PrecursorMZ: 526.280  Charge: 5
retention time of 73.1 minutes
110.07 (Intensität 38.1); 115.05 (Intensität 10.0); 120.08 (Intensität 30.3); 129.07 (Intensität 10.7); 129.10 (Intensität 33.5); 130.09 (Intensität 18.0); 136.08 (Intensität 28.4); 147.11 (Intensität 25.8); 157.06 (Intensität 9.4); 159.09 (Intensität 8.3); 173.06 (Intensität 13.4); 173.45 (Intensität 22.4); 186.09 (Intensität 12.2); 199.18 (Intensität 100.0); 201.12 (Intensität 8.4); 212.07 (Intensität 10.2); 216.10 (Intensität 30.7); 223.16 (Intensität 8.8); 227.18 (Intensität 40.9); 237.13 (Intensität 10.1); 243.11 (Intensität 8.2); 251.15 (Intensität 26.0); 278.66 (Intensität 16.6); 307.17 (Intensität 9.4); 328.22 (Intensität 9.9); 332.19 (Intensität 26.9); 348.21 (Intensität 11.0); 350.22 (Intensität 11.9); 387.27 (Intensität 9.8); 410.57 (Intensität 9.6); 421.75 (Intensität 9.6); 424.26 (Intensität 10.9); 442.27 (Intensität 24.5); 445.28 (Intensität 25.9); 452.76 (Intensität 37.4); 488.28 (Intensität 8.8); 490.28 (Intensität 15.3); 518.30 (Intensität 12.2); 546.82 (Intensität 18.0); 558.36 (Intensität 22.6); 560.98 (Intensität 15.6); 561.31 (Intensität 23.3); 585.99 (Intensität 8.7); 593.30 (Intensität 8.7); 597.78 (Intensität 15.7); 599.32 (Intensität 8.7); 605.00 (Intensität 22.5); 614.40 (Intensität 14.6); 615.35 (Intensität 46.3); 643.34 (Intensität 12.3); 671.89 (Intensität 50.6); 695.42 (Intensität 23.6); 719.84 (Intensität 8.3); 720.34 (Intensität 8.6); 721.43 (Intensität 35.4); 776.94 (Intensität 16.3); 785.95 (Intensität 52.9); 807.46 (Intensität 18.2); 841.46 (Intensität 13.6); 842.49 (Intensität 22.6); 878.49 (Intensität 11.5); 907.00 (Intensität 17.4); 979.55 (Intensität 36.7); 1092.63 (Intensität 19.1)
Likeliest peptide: LITNNGSDGGQEVLHLHFHLLGGAK (high, 99%)
PTMs: none
Formula: C116H183N35O35
Cleavages seen: 18 of 24
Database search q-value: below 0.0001
From protein: HIT-family protein (SMUL_0793, A0AA86AK73)
Position in protein: 79-103
Species: Sulfurospirillum multivorans
Neutral mass: 2626.364 Da
Marked peaks: [(147.11, "y1+"), (332.19, "y4+"), (445.28, "y5+"), (558.36, "y6+"), (695.42, "y7+"), (348.21, "y7++"), (842.49, "y8+"), (421.75, "y8++"), (979.55, "y9+"), (490.28, "y9++"), (1092.63, "y10+"), (546.82, "y10++"), (615.35, "y11++"), (410.57, "y11+++"), (671.89, "y12++"), (721.43, "y13++"), (785.95, "y14++"), (878.49, "y16++"), (585.99, "y16+++"), (907.00, "y17++"), (605.00, "y17+++"), (643.34, "y18+++"), (227.18, "b2+"), (328.22, "b3+"), (442.27, "b4+"), (129.10, "y1-H2O+"), (130.09, "y1-NH3+"), (201.12, "y2-NH3+"), (776.94, "y14-H2O++"), (841.46, "y15-NH3++"), (424.26, "b4-H2O+"), (199.18, "a2+"), (115.05, "int GG"), (129.07, "int GA"), (173.06, "int DG"), (186.09, "int GQ"), (216.10, "int TN"), (223.16, "int LH-CO"), (243.11, "int GGQ"), (251.15, "int LH"), (350.22, "int VLH"), (110.07, "imm. H"), (120.08, "imm. F")]

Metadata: Organisms in this study: Sulfurospirillum multivorans and Sulfurospirillum cavolei NBRC 109482. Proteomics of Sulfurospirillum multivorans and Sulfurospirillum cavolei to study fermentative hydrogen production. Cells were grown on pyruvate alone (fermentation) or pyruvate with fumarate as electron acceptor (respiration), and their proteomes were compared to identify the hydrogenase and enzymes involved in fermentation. Experimental condition: material: cells; extract: crude extract, short SDS gel cleanup. The proteins were cleaved with trypsin. The fragmentation method was HCD, and the measurements were made on Orbitrap Fusion.